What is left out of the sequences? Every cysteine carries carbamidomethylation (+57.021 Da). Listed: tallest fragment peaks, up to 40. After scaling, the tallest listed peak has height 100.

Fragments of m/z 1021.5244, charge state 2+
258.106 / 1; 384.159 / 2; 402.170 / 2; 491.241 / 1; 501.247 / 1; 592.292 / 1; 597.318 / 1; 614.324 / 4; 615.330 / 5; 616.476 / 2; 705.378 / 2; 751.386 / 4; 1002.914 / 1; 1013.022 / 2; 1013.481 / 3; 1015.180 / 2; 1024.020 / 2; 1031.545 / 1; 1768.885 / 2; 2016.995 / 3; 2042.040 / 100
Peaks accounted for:
491.241  y(4)
592.292  y(5) +T
705.378  y(6) +I
1031.545  y(9) +PTQ
402.170  b(3) +YTH
501.247  b(4) +V
614.324  b(5) +L
751.386  b(6) +H
384.159  b(3)-H2O
1013.022  p-NH3++
ID: YTHVLHPYPTQITQSEK
Certainty: 0.90
Molecular formula: C93H140N24O28; Error: +3.6 ppm; Backbone bonds with an ion: 8 of 16; Observed mass: 2041.034 Da; Order taken from the database: Y1-H3, P7-Y8, P9-Q11, Q14-K17

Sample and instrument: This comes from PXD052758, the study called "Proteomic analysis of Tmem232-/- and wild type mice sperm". Source species: Mus musculus. Sample conditions: material: sperm from caudal epididymis; time: 8 weeks old; multiplexed genotypes: Tmem232 knockout and wild type. The proteins underwent trypsin digestion. The mass spectrometer was timsTOF Pro. Fragments with a clear isotope pattern were recalculated as singly charged ions.